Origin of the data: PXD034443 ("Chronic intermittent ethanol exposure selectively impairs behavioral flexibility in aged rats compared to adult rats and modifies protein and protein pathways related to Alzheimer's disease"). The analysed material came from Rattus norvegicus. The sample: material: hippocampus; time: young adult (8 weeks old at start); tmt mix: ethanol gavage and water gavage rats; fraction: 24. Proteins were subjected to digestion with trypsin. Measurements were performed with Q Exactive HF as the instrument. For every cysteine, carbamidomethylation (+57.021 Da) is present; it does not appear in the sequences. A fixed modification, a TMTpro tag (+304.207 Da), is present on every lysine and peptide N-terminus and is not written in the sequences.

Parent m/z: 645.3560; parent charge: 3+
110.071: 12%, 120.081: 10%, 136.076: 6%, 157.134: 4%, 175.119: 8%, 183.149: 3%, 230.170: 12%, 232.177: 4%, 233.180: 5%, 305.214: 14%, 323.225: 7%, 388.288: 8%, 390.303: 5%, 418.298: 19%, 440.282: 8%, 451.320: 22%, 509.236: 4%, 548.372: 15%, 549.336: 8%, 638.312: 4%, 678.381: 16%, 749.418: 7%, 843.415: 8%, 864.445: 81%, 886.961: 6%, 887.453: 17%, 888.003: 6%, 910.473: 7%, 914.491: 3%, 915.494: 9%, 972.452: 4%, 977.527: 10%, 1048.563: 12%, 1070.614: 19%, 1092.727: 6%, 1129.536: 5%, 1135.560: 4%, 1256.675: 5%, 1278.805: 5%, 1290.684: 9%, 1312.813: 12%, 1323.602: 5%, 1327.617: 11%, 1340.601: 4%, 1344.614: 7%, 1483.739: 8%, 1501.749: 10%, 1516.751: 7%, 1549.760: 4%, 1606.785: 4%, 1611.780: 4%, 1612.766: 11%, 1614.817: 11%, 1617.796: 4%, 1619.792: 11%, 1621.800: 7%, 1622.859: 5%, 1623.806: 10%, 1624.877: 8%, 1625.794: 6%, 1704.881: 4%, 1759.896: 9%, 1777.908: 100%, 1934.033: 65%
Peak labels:
451.320 y1
1070.614 y7
1256.675 y9
1516.751 y11
418.298 b1
549.336 b2
678.381 b3
749.418 b4
864.445 b5
977.527 b6
1048.563 b7
1483.739 b11
390.303 a1
305.214 cleaved tag
Rank 1: LMEADIAIQGDK + a sodium ion in place of a proton (+21.982 Da) (site open) (prob. 0.90)